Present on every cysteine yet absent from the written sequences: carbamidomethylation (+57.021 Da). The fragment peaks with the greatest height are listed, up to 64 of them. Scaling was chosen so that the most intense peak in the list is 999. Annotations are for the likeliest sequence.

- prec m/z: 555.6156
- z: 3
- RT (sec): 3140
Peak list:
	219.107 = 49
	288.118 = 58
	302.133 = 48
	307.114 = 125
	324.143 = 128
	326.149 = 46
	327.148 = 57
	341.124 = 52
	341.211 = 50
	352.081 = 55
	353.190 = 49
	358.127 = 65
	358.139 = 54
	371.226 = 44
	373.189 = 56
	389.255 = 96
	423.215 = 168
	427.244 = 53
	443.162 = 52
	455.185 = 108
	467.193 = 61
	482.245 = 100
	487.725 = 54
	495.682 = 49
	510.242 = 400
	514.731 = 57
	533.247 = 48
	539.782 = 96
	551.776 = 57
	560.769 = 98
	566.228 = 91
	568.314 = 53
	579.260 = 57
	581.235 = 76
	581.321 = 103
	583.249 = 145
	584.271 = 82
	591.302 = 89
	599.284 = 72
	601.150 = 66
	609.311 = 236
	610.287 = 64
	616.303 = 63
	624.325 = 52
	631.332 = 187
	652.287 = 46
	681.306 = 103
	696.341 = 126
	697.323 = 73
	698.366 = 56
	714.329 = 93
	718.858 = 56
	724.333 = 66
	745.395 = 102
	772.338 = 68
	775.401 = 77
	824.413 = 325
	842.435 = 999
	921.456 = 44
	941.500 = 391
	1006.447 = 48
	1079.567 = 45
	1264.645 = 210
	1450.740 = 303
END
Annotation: {"y5": 631.332, "y6": 745.395, "y6++": 373.189, "y7": 842.435, "y8": 941.500, "y9++": 539.782, "y10": 1264.645, "y12": 1450.740, "y13++": 775.401, "b3": 302.133, "b6": 724.333, "y3-NH3": 371.226, "y7-H2O": 824.413, "a6": 696.341, "internal-WH": 324.143, "internal-PNNE": 455.185, "internal-SVWH": 510.242}
Top candidate: DVSVWHVPNNEQLK [high]
Chemical formula: C74H113N21O23; Calculated monoisotopic mass: 1663.8318 Da; Error: -4.1 ppm; Share of listed intensity explained: 52%; Neutral mass: 1663.825 Da

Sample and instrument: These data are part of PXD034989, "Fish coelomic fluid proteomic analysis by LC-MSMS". Peptides were produced with trypsin as the protease. The measurements were made on timsTOF Pro.